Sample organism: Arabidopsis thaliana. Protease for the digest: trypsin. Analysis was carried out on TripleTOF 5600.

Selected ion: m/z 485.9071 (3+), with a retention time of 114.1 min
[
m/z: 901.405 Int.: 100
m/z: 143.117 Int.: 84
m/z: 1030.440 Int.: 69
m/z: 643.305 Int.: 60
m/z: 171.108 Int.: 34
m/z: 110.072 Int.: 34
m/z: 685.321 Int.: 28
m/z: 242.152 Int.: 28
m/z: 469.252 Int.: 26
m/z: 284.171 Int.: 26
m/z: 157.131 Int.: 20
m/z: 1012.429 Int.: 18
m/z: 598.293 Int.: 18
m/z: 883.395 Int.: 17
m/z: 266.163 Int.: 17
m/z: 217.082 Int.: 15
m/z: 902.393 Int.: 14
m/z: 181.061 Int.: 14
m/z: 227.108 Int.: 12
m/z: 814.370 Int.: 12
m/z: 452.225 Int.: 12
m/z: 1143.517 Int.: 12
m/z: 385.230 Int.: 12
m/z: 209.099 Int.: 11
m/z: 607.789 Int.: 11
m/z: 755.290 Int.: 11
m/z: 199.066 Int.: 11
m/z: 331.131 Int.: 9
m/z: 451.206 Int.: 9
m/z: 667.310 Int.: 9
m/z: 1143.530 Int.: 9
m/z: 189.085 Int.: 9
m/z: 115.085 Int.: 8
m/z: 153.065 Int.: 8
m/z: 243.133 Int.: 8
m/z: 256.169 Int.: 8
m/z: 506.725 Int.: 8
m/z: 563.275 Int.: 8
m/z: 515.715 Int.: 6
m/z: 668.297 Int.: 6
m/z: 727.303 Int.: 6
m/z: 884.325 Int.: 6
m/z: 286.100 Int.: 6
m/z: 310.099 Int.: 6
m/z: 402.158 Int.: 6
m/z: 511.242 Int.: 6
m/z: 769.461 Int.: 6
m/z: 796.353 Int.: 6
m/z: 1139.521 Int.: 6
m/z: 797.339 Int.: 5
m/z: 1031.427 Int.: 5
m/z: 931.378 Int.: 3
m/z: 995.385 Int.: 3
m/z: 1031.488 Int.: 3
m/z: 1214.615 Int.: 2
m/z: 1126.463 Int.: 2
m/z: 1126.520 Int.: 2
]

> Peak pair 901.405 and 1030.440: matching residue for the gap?
The match is glutamate (E): gap 129.035, residue mass 129.043.

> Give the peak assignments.
m/z 284.171: y2 +HK
m/z 469.252: y4 +NA
m/z 598.293: y5 +E
m/z 685.321: y6 +S
m/z 814.370: y7 +E
m/z 901.405: y8 +S
m/z 451.206: y8++
m/z 1030.440: y9 +E
m/z 1143.530: y10 +I
m/z 607.789: y11++ +A
m/z 643.305: y12++ +A
m/z 242.152: b3 +GLA
m/z 266.163: y2-H2O
m/z 452.225: y4-NH3
m/z 667.310: y6-H2O
m/z 668.297: y6-NH3
m/z 796.353: y7-H2O
m/z 797.339: y7-NH3
m/z 883.395: y8-H2O
m/z 1012.429: y9-H2O
m/z 506.725: y9-H2O++
m/z 1126.520: y10-NH3
m/z 143.117: a2
m/z 189.085: int ES-CO
m/z 217.082: int ES
m/z 243.133: int IE
m/z 110.072: Imm-H

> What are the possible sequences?
1) GLAAIESESENAHK (99%)

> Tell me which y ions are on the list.
y2, y4, y5, y6, y7, y8, y9, y10, y11 and y12.

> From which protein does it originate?
Auxin transport protein BIG (BIG, Q9SRU2), residues 3539 to 3552; the same sequence is also encoded elsewhere (other genes: 4).